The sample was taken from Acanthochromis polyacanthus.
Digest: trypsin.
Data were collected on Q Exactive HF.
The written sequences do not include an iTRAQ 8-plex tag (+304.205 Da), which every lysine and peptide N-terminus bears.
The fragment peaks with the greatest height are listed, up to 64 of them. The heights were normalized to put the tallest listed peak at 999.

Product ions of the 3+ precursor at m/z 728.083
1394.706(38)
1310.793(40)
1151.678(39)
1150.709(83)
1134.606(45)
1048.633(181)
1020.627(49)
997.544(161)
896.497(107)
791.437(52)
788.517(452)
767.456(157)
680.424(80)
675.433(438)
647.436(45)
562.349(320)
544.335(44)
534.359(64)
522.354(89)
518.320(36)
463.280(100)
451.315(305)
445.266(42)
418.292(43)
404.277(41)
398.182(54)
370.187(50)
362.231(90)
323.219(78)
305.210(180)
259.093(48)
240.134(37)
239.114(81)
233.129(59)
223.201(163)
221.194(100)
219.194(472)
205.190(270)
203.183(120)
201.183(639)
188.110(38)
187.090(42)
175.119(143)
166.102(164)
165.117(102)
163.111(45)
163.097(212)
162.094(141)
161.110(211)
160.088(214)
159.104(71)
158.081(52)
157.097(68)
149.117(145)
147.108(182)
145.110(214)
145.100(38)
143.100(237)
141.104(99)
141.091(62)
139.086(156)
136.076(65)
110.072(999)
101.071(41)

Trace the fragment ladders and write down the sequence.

Precursor (3+) at m/z 728.083: neutral mass 2181.227 Da.

y series, read from the C-terminus, beginning at water plus a proton (19.018):
y1 451.315: +432.297 = K(+304.21)
y2 522.354: +71.039 = A
y4 680.424: +158.070 = tentatively A + S, or G + T, order unknown
y5 767.456: +87.032 = S
y6 896.497: +129.041 = E
y7 997.544: +101.047 = T
y8 1134.606: +137.062 = H
y10 1394.706: +260.100 = tentatively E + M, or L/I + M(+15.99), or P + Y, order unknown
Spacing between the final y ion and MH+: 787.53 = an unresolved gap

b ions read from the N-terminal end; the starting point is a proton (1.007):
b1 362.231: +361.224 = G with the terminal +304.21
b2 463.280: +101.049 = T
b3 562.349: +99.069 = V
b4 675.433: +113.084 = L/I
b5 788.517: +113.084 = L/I
b7 1048.633: +260.116 = tentatively L/I + M(+15.99), or P + Y, order unknown

These steps get as far as GTVLL[260.116 Da]HTES[158.070 Da]AK, leaving the gaps open. L stands for leucine or isoleucine, which have the same mass.

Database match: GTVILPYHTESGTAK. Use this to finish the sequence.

Gap 260.116 -> PY (260.116)
Gap 158.070 -> GT (158.069)
Calculated mass 2181.225 Da; observed 2181.227 Da.

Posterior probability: 99%
Peak annotations: 110.072 imm H, 136.076 imm Y, 239.114 int HT, 305.210 cleaved tag, 362.231 b1, 398.182 int PYH, 445.266 b2-H2O, 451.315 y1, 463.280 b2, 522.354 y2, 534.359 a3, 544.335 b3-H2O, 562.349 b3, 647.436 a4, 675.433 b4, 680.424 y4, 767.456 y5, 788.517 b5, 896.497 y6, 997.544 y7, 1048.633 b7, 1134.606 y8, 1394.706 y10